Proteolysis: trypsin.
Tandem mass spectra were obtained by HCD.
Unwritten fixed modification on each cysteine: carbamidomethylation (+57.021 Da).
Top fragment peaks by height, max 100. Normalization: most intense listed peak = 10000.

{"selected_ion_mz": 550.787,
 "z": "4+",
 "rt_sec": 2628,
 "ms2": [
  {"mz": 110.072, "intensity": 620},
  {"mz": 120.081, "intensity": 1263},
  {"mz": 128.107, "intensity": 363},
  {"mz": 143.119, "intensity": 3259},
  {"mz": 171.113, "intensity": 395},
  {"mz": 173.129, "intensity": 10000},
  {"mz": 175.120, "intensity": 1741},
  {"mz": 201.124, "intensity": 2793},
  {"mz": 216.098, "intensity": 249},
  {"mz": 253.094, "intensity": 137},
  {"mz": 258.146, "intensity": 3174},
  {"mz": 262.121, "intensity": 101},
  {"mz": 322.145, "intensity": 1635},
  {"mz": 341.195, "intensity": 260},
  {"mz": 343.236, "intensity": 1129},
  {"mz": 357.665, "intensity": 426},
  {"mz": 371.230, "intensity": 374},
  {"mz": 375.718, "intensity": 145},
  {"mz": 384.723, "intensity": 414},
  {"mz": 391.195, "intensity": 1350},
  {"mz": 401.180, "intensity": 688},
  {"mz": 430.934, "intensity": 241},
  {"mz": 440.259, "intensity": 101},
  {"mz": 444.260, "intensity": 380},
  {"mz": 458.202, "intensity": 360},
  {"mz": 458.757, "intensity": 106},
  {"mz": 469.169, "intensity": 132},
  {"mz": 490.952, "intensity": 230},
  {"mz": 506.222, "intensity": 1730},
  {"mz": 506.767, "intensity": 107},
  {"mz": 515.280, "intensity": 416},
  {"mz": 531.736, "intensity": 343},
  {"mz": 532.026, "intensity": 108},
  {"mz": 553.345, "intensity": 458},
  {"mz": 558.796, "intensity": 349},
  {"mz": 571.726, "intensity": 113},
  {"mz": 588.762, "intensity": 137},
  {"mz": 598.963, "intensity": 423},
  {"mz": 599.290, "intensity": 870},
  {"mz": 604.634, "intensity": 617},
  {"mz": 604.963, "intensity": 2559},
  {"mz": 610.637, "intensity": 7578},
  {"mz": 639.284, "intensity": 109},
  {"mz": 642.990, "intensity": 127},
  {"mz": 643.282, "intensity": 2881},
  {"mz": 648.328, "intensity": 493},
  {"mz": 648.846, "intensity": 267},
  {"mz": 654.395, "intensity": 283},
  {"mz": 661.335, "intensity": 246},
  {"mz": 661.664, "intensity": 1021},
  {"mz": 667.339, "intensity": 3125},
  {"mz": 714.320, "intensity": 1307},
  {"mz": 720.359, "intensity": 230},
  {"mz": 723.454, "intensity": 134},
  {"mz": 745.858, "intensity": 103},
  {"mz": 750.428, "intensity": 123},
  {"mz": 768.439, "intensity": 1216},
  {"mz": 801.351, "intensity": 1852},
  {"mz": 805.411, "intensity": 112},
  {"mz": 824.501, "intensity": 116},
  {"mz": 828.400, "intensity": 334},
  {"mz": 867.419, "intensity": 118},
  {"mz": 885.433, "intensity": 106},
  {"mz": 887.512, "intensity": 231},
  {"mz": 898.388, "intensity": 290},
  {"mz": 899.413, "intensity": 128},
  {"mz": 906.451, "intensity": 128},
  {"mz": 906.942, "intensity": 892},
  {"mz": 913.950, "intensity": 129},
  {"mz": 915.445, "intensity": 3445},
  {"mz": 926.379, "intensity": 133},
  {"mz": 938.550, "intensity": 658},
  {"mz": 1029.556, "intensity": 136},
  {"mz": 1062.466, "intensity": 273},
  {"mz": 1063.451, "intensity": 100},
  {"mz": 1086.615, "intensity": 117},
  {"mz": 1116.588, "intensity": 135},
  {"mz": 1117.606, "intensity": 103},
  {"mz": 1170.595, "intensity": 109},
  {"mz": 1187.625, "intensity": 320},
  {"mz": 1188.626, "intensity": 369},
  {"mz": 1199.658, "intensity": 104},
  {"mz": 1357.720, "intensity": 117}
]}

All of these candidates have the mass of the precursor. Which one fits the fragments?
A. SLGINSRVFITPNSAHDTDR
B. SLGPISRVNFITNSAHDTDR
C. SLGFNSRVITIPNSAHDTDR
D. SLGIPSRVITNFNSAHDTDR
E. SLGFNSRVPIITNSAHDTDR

SLGIPSRVITNFNSAHDTDR, labeled D. Matches (b and y ions) = 17 for A, 14 for B, 14 for C, 21 for D and 14 for E.

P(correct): 0.99
Annotation:
175.120 → y1
391.195 → y3
506.222 → y4
643.282 → y5
322.145 → y5^2
714.320 → y6
357.665 → y6^2
801.351 → y7
401.180 → y7^2
458.202 → y8^2
1062.466 → y9
531.736 → y9^2
588.762 → y10^2
639.284 → y11^2
915.445 → y16^2
610.637 → y16^3
648.328 → y17^3
667.339 → y18^3
201.124 → b2
258.146 → b3
371.230 → b4
906.451 → y16-H2O^2
906.942 → y16-NH3^2
173.129 → a2
343.236 → a4
143.119 → int. LG-CO
171.113 → int. LG
216.098 → int. TN
253.094 → int. HD
262.121 → int. NF
341.195 → int. PSR
469.169 → int. HDTD
553.345 → int. PSRVI
654.395 → int. PSRVIT
110.072 → imm H
120.081 → imm F